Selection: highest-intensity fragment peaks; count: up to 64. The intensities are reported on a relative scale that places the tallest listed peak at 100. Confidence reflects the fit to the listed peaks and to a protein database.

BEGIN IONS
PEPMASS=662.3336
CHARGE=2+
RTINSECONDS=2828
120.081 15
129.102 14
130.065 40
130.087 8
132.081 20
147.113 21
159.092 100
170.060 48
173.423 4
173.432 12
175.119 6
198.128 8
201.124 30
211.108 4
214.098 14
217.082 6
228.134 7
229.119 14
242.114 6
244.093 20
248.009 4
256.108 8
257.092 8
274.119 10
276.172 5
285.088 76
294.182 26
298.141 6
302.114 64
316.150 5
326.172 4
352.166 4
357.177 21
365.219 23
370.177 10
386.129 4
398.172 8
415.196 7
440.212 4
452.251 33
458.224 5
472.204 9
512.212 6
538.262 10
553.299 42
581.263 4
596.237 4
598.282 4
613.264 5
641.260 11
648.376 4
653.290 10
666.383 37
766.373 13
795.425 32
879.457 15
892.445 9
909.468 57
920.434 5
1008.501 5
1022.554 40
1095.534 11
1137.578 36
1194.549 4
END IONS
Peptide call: WDINELTSAFK (prob. 99%)
Chemical formula: C61H90N14O19
Precursor error: +1.5 ppm
Bonds covered: 10 of 10
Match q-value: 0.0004
Peaks accounted for: 120.081 [F immonium], 129.102 [y1-H2O], 130.087 [y1-NH3], 147.113 [y1], 159.092 [W immonium], 201.124 [internal-DI-CO], 228.134 [internal-IN], 229.119 [internal-DI], 244.093 [internal-NE], 274.119 [a2], 276.172 [y2-H2O], 294.182 [y2], 302.114 [b2], 357.177 [internal-INE], 365.219 [y3], 415.196 [b3], 452.251 [y4], 458.224 [internal-NELT], 472.204 [internal-DINE], 512.212 [b4-NH3], 553.299 [y5], 641.260 [b5-NH3], 648.376 [y6-H2O], 666.383 [y6], 795.425 [y7], 892.445 [y8-NH3], 909.468 [y8], 1022.554 [y9], 1137.578 [y10]

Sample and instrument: The peptides come from proteins digested with trypsin. The fragmentation method was HCD, and the measurements were made on Orbitrap Fusion.